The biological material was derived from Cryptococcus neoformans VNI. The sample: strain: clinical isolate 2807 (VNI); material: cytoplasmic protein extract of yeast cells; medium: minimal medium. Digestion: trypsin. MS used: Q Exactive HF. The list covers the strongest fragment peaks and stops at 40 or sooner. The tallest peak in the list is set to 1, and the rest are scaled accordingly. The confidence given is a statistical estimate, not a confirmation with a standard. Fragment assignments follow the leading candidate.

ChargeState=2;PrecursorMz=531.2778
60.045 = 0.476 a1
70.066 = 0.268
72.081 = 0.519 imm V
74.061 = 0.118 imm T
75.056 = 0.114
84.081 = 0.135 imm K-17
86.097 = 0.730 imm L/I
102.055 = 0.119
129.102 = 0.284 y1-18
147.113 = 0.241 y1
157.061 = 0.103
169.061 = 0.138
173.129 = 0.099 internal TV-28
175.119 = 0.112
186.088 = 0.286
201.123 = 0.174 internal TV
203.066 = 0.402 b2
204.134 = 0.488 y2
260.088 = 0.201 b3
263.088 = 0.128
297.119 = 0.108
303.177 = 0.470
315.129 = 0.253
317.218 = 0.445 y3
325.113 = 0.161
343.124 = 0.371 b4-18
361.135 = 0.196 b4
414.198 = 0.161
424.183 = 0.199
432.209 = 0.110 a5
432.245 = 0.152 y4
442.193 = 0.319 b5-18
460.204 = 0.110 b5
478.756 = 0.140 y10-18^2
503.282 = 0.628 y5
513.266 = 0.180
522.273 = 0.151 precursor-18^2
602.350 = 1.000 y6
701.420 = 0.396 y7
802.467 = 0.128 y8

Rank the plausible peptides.
SDGTVVADIGK - very strong, 99%

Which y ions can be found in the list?
y1, y2, y3, y4, y5, y6, y7 and y8.